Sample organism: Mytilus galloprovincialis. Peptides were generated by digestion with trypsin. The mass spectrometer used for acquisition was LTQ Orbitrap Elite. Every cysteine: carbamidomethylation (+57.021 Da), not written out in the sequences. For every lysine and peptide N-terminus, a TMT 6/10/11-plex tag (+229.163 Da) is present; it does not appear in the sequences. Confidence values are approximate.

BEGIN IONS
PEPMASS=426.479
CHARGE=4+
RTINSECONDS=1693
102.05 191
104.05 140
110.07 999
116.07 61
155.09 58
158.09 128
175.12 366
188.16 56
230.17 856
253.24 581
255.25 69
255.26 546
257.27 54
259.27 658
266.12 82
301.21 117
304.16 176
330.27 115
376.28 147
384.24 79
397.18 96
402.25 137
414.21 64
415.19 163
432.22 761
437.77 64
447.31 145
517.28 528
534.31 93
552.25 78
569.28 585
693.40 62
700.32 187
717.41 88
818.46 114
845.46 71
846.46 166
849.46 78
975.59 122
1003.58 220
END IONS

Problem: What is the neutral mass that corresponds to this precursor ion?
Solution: 1701.887 Da = 4 × (m/z − 1.00728).

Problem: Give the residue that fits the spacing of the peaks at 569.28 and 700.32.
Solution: A difference of 131.04 is observed; it matches methionine (M), residue mass 131.04.

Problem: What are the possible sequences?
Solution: ATDKEMHQER
Reliability: 99%

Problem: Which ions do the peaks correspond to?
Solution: imm E (102.05) | imm M (104.05) | imm H (110.07) | y1-NH3 (158.09) | y1 (175.12) | tag ion (230.17) | internal-HQ (266.12) | b1 (301.21) | y2 (304.16) | b2-H2O (384.24) | b2 (402.25) | y3-H2O (414.21) | y3 (432.22) | b4²⁺ (437.77) | b3 (517.28) | y4-NH3 (552.25) | y4 (569.28) | y5 (700.32) | a5 (975.59) | b5 (1003.58)

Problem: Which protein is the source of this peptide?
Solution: EML-like second beta-propeller domain-containing protein (MGAL_10B092170B, A0A8B6GWZ7), residues 1067 to 1076 (shared; other genes: 1).

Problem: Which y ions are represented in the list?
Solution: y1, y2, y3, y4 and y5.

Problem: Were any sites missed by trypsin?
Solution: 1 in total, after K4.